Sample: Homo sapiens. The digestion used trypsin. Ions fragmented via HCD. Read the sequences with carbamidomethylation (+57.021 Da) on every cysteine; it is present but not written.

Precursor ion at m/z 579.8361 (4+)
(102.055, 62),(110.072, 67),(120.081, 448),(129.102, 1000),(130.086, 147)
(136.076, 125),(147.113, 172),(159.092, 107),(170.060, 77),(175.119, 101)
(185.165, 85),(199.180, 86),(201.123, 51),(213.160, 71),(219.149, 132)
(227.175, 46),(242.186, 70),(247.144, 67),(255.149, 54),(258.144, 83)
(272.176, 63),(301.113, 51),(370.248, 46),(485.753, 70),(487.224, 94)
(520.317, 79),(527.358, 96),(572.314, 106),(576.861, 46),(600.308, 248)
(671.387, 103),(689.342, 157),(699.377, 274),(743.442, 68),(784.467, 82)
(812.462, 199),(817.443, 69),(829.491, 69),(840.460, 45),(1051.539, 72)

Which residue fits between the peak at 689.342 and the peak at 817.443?
With a residue mass of 128.095, lysine (K) matches the gap of 128.101.

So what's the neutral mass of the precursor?
With 1.00728 as the proton mass, (m/z − 1.00728) × 4 = 2315.315 Da.

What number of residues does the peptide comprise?
21 residues in total.

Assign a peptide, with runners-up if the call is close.
1) DRAGSIVLKVLISFKANDIEK 99%

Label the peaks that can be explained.
102.055 immonium E | 120.081 immonium F | 129.102 y1-H2O+ | 130.086 y1-NH3+ | 147.113 y1+ | 185.165 IV-CO internal | 199.180 LI-CO internal | 201.123 SI internal | 213.160 IV internal | 227.175 LI internal | 242.186 LK internal | 258.144 y2-H2O+ | 301.113 AND internal | 487.224 b5+ | 520.317 b10++ | 572.314 a6+ | 576.861 b11++ | 600.308 b6+ | 671.387 a7+ | 689.342 y6+ | 699.377 b7+ | 784.467 a8+ | 812.462 b8+ | 817.443 y7+ | 1051.539 y9+

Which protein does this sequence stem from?
Actin-related protein 2/3 complex subunit 5 (ARPC5, O15511), residues 73 to 93.

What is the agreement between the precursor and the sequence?
A theoretical m/z of 579.8376 puts the error at -2.6 ppm.